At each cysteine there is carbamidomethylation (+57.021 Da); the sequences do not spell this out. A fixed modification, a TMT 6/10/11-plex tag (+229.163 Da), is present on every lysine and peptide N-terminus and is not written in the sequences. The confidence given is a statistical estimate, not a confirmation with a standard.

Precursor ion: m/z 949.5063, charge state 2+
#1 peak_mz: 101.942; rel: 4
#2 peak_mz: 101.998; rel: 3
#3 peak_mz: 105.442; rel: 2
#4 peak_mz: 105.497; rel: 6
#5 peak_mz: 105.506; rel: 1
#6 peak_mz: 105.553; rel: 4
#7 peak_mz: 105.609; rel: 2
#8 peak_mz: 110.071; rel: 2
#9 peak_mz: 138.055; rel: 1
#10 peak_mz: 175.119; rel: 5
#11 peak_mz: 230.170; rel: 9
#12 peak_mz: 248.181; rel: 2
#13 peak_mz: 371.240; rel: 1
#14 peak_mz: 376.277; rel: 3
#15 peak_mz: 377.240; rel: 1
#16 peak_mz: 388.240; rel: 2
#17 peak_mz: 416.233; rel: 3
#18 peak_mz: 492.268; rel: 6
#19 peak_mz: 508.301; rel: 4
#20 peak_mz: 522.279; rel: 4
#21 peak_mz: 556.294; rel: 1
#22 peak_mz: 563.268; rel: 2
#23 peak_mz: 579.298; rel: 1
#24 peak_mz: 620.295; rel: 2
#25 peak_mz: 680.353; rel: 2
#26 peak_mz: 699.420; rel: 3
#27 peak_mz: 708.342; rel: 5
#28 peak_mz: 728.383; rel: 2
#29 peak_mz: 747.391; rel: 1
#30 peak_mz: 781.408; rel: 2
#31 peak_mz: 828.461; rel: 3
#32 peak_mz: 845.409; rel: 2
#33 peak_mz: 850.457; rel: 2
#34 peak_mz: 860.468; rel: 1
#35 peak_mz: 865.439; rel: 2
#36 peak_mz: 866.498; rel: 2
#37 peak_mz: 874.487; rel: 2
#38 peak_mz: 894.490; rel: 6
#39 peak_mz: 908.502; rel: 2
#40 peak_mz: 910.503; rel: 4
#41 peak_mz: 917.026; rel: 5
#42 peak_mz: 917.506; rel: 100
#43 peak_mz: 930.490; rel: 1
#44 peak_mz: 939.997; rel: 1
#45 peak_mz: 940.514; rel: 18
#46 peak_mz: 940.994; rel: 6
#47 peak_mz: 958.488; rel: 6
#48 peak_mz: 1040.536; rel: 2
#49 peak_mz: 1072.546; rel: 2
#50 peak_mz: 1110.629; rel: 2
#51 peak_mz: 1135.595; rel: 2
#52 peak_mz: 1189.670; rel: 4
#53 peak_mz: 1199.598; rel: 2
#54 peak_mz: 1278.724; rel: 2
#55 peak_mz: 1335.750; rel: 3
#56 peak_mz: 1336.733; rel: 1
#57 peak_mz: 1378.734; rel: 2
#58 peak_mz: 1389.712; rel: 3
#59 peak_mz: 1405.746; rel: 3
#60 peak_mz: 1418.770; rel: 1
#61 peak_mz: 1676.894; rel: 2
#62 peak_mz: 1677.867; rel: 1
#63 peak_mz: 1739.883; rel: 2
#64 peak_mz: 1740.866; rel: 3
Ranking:
1. GEM[+15.9949]GPAGIP[+15.9949]GAP[+15.9949]GLLGAR (confidence 40%)
Ions assigned: {"917.506": "prec-CH4SO^2", "940.514": "y10", "230.170": "intact tag", "894.490": "b8-CH4SO", "958.488": "b8", "940.994": "prec-NH3^2", "175.119": "y1", "416.233": "b2", "699.420": "y7", "1335.750": "y15", "1110.629": "y12", "1278.724": "y14", "845.409": "b7", "620.295": "b4", "1199.598": "b11", "388.240": "a2", "563.268": "b3", "781.408": "b7-CH4SO", "1135.595": "b11-CH4SO", "556.294": "b4-CH4SO", "930.490": "a8", "1418.770": "y16-CH4SO"}

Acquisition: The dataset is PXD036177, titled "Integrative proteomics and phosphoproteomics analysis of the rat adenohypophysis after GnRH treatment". The biological source of the sample is Rattus norvegicus. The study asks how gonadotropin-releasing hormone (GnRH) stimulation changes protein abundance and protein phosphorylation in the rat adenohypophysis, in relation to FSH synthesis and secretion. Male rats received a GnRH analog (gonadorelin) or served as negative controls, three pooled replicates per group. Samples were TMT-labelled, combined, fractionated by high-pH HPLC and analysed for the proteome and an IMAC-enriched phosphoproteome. Experimental condition: material: adenohypophysis; multiplexed conditions: negative control and GnRH (gonadorelin) treated. Protein cleavage by trypsin. Instrument and fragmentation method: Q Exactive HF, HCD.